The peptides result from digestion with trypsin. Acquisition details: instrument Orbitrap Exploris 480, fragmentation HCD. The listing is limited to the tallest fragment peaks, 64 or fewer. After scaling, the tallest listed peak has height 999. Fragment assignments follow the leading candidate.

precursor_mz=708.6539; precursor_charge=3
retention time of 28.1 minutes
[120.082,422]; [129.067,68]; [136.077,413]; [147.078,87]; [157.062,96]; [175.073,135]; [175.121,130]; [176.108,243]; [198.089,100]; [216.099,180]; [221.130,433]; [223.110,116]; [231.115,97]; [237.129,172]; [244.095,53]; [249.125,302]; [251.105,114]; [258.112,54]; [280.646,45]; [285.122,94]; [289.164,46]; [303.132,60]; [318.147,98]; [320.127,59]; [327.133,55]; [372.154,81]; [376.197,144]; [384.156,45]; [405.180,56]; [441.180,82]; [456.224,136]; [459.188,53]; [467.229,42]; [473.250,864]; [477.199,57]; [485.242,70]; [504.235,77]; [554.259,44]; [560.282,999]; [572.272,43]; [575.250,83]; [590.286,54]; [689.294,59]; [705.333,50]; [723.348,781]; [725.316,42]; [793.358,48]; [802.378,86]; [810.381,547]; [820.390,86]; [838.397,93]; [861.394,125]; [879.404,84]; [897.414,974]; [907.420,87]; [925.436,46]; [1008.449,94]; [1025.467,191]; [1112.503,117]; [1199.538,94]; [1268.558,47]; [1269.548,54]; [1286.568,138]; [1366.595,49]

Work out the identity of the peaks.
175.121 is y(1), 289.164 is y(2), 376.197 is y(3), 473.250 is y(4), 237.129 is y(4) 2+, 560.282 is y(5), 280.646 is y(5) 2+, 723.348 is y(6), 810.381 is y(7), 897.414 is y(8), 1025.467 is y(9), 1112.503 is y(10), 1199.538 is y(11), 1286.568 is y(12), 249.125 is b(2), 725.316 is b(8), 838.397 is b(9), 925.436 is b(10), 456.224 is y(4)-NH3, 705.333 is y(6)-H2O, 793.358 is y(7)-NH3, 879.404 is y(8)-H2O, 1008.449 is y(9)-NH3, 504.235 is y(9)-H2O 2+, 1268.558 is y(12)-H2O, 1269.548 is y(12)-NH3, 231.115 is b(2)-H2O, 318.147 is b(3)-H2O, 405.180 is b(4)-H2O, 820.390 is b(9)-H2O, 907.420 is b(10)-H2O, 221.130 is a(2), 147.078 is int SS-CO, 157.062 is int SS-H2O, 175.073 is int SS, 198.089 is int SQ-H2O, 216.099 is int SQ, 223.110 is int SY-CO, 251.105 is int SY, 285.122 is int SSQ-H2O, 303.132 is int SSQ, 120.082 is Imm-F, 136.077 is Imm-Y

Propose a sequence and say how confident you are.
FTSSSTGGLSSSQSSYSPSNR, 99%